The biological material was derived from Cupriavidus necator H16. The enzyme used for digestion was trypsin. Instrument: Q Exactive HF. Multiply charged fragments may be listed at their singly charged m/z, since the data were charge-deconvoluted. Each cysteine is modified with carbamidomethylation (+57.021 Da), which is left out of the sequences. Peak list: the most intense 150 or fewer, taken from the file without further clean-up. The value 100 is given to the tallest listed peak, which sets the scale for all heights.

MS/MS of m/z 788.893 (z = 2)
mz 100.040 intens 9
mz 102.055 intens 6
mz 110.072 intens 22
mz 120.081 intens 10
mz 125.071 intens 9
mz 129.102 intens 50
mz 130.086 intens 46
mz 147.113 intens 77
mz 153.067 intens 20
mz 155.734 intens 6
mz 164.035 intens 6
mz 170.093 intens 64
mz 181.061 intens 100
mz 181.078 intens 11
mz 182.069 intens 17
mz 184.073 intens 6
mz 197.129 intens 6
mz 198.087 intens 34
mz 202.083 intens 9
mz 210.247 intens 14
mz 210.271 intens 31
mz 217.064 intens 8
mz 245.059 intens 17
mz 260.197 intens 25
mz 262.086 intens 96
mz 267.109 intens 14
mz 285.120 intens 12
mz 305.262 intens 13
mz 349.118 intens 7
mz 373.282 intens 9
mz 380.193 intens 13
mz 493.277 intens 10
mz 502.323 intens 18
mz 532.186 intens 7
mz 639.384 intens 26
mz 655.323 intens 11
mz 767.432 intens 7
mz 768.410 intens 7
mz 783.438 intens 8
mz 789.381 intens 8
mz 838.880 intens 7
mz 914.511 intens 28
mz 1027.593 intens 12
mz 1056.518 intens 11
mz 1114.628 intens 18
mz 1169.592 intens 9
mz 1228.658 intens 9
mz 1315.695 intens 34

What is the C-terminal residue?
K = lysine.

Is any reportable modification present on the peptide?
Yes - oxidation on M2.

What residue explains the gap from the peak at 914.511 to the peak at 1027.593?
For a gap of 113.082, the match is leucine or isoleucine (L/I), with residue mass 113.084.

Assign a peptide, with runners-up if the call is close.
NM[+15.9949]SNSLFQHELIK
Confidence in the match: near certain
Also possible: n/a

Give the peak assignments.
147.113 y1 +K; 260.197 y2 +I; 373.282 y3 +L; 502.323 y4 +E; 639.384 y5 +H; 914.511 y7 +FQ; 1027.593 y8 +L; 1114.628 y9 +S; 1228.658 y10 +N; 1315.695 y11 +S; 262.086 b2 +NM[+15.9949]; 349.118 b3 +S; 129.102 y1-H2O; 130.086 y1-NH3; 198.087 b2-CH4SO; 245.059 b2-NH3; 285.120 b3-CH4SO; 532.186 b5-H2O; 184.073 internal SN-H2O; 202.083 internal SN; 267.109 internal HE; 380.193 internal HEL; 493.277 internal HELI; 102.055 immonium E; 110.072 immonium H; 120.081 immonium F

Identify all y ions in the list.
y1, y2, y3, y4, y5, y7, y8, y9, y10 and y11.

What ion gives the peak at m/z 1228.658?
The ion y10 gives the peak at m/z 1228.658; it corresponds to the last 10 residues (NSLFQHELIK), charge 1+.